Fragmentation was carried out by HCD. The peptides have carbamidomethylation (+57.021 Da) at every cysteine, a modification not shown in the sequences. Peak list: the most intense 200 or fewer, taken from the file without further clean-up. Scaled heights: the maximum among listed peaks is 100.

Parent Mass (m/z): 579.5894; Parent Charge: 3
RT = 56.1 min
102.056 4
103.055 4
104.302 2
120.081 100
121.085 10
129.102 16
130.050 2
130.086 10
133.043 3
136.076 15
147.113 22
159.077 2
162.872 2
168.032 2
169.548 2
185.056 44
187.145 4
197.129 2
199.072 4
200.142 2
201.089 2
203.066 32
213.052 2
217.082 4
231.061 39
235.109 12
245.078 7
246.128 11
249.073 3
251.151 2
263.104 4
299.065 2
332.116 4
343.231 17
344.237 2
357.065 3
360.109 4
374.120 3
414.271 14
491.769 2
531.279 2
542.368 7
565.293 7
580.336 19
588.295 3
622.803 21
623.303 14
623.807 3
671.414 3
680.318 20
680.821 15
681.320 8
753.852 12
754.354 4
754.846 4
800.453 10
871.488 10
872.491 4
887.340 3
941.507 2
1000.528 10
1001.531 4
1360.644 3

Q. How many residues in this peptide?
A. Length: 15 residues.

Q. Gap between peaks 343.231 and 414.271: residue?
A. The peaks are 71.040 apart, matching alanine (A) with residue mass 71.037.

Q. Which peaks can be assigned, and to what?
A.
imm E 102.056
imm F 120.081
imm F isotope 121.085
y1-H2O 129.102
y1-NH3 130.086
y1 147.113
int(PV) 197.129
int(EA) 201.089
a2 203.066
b2-H2O 213.052
int(DE-CO) 217.082
b2 231.061
int(DF-CO) 235.109
int(DE) 245.078
int(DF) 263.104
y3 343.231
y3 isotope 344.237
int(DEE) 374.120
y4 414.271
y9-H2O 2+ 491.769
y5 542.368
y10 2+ 565.293
y11 2+ 622.803
y11 2+ isotope 623.303
y11 2+ 2nd isotope 623.807
y6 671.414
y12 2+ 680.318
y12 2+ isotope 680.821
y12 2+ 2nd isotope 681.320
y13 2+ 753.852
y13 2+ isotope 754.354
y7 800.453
y8 871.488
y8 isotope 872.491
y9 1000.528
y9 isotope 1001.531

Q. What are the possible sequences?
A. DDFDDEEAEEKAPVK
Certainty: confident

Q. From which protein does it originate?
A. Nucleophosmin (NPM1, P06748), residues 179 to 193.

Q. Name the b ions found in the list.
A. b2.